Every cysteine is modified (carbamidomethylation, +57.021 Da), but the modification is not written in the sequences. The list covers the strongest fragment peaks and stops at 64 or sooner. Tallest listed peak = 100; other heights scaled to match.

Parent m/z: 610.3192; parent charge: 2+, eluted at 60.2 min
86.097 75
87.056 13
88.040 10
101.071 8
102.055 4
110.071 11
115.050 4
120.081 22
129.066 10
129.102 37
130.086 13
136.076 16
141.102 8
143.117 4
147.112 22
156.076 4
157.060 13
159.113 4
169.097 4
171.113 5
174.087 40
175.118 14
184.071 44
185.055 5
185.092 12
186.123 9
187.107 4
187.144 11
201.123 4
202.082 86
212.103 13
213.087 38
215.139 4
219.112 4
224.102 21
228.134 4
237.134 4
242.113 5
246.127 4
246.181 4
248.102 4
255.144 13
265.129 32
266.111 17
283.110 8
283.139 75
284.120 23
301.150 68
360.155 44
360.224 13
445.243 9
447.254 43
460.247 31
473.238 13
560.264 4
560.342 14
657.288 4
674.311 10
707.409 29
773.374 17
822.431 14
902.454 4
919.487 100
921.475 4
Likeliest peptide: NSVPDFISNVK (99%)
Modified residues: none | Chemical formula: C54H86N14O18 | Share of listed intensity explained: 77% | Bond coverage: 9 of 10 | From protein: ATP synthase subunit alpha (atpA, G9FIC2) | Protein positions: 467-477 | Species: Phaeocystis antarctica | Measured neutral mass: 1218.624 Da
Fragment assignments: 147.112 -> y1; 246.181 -> y2; 360.224 -> y3; 447.254 -> y4; 560.342 -> y5; 707.409 -> y6; 822.431 -> y7; 919.487 -> y8; 460.247 -> y8^2; 202.082 -> b2; 301.150 -> b3; 773.374 -> b7; 129.102 -> y1-H2O; 130.086 -> y1-NH3; 902.454 -> y8-NH3; 184.071 -> b2-H2O; 185.055 -> b2-NH3; 283.139 -> b3-H2O; 284.120 -> b3-NH3; 87.056 -> a1; 174.087 -> a2; 159.113 -> internal-SV-CO; 169.097 -> internal-SV-H2O; 185.092 -> internal-PD-CO; 187.107 -> internal-SV; 201.123 -> internal-IS; 213.087 -> internal-PD; 360.155 -> internal-PDF; 473.238 -> internal-PDFI; 674.311 -> internal-PDFISN; 86.097 -> imm. L/I; 88.040 -> imm. D; 120.081 -> imm. F

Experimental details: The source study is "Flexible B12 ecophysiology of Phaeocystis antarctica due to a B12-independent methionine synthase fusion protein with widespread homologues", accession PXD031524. Sample: Phaeocystis antarctica. Protease for the digest: trypsin. The data come from Q Exactive.